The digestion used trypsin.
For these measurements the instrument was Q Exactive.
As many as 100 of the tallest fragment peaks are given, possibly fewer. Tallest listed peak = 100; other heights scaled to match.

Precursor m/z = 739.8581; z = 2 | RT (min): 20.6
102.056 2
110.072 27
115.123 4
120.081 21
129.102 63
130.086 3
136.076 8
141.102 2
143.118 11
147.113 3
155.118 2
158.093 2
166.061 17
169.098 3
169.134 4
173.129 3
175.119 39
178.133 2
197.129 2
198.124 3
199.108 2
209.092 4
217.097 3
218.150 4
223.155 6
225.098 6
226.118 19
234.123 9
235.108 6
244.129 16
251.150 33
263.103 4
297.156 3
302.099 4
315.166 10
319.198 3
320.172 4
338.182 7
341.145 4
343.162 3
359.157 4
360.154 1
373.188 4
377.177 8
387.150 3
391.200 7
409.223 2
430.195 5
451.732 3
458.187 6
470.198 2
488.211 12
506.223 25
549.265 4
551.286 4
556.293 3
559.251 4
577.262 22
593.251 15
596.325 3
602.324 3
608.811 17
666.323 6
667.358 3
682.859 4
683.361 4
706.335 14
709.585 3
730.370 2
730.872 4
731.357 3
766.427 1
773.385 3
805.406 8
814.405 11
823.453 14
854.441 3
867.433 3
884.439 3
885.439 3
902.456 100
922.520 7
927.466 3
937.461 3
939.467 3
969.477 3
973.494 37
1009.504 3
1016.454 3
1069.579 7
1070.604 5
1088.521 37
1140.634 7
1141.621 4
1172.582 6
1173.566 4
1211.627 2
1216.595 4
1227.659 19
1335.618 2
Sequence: FDKDAPVLSESDR (confidence 0.99)
Modified residues: none; Theoretical neutral mass: 1477.7049 Da; Precursor mass error: -2.2 ppm; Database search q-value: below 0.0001; Residues whose order the peaks leave open: S11-D12
Annotated peaks:
y8: 902.456
y1: 175.119
b9: 973.494
y10: 1088.521
b4: 506.223
b5: 577.262
Imm-F: 120.081
y11²⁺: 608.811
internal DK: 244.129
y5: 593.251
y6: 706.335
b4-H2O: 488.211
internal KDA: 315.166
y3: 377.177
y7: 805.406
b3: 391.200
y12²⁺: 666.323
a2: 235.108
internal DKDA: 430.195
internal DKD: 359.157
b2: 263.103
b5-H2O: 559.251
b3-H2O: 373.188
internal PV-CO: 169.134
a5: 549.265
y8-NH3: 885.439
internal AP: 169.098
b7: 773.385
y8-H2O: 884.439
y8²⁺: 451.732
internal AP-CO: 141.102
y1-NH3: 158.093
internal PV: 197.129
Imm-E: 102.056
y3-NH3: 360.154